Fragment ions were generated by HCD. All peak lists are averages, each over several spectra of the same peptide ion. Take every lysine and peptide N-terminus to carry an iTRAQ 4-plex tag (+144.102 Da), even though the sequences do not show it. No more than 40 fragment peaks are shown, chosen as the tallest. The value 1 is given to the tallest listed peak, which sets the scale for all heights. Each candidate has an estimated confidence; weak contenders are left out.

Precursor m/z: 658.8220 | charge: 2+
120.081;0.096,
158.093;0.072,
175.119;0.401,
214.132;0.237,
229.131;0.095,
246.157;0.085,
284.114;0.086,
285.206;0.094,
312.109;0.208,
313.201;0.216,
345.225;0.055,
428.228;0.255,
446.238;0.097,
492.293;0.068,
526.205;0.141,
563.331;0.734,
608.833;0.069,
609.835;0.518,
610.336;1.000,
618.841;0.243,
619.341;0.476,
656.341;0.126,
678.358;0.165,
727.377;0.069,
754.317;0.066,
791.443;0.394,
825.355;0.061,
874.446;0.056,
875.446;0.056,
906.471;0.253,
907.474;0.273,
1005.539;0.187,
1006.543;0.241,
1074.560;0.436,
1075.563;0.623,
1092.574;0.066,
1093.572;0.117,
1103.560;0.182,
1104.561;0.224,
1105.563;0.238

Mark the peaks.
Imm-F	120.08
y1-NH3	158.09
y1	175.12
y2-NH3	229.13
y2	246.16
a1	284.11
b1	312.11
b2-H3PO4	313.20
y3	345.23
b3-H3PO4	428.23
y4	492.29
b3	526.21
y5	563.33
parent-H3PO4++	609.84
b5-H3PO4	656.34
y6	678.36
b6-H3PO4	727.38
b5	754.32
y7	791.44
b6	825.36
b7-H3PO4	874.45
b7-H3PO4 isotope	875.45
y8	906.47
y8 isotope	907.47
y9	1005.54

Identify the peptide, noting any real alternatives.
  S[Phospho]VDLDAFVAR, 99%

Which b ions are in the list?
b1, b3, b5 and b6.

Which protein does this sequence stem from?
CD2-associated protein (Cd2ap, Q9JLQ0), residues 458 to 467.

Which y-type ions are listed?
y1, y2, y3, y4, y5, y6, y7, y8 and y9.

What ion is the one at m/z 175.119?
m/z 175.119 corresponds to y1, i.e. the last residue (R), charge 1+.